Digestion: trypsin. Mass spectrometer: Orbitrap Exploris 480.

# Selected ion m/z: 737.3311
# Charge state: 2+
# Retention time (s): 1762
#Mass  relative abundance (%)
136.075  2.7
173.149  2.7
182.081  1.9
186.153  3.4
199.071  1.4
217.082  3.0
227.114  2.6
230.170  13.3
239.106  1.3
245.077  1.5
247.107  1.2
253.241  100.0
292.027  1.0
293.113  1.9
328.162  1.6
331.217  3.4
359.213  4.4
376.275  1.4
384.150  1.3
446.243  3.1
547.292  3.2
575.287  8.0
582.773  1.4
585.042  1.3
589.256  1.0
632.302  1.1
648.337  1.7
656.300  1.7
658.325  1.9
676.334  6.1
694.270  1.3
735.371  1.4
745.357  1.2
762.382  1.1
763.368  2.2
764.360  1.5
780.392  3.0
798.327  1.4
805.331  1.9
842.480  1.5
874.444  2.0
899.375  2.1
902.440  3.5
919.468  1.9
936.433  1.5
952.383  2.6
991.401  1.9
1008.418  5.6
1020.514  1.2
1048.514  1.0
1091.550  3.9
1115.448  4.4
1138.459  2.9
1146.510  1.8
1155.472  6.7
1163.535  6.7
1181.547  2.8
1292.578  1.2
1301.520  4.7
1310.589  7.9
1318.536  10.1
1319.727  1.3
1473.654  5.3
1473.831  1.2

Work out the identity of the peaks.
182.081,y1
798.327,y6
899.375,y7
1115.448,y9
359.213,b1
446.243,b2
575.287,b3
676.334,b4
763.368,b5
919.468,b6
1048.514,b7
1163.535,b8
1292.578,b9
293.113,y2-H2O
694.270,y5-NH3
658.325,b4-H2O
745.357,b5-H2O
902.440,b6-NH3
1146.510,b8-NH3
331.217,a1
547.292,a3
648.337,a4
735.371,a5
1020.514,a7
1473.654,precursor
136.075,imm. Y
230.170,whole tag

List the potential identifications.
(tmt)-ESETSREDEY
Est. probability: 99%

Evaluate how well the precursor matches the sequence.
Expected m/z 737.3308; deviation +0.4 ppm.

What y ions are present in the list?
y1, y6, y7 and y9.

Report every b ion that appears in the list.
b1, b2, b3, b4, b5, b6, b7, b8 and b9.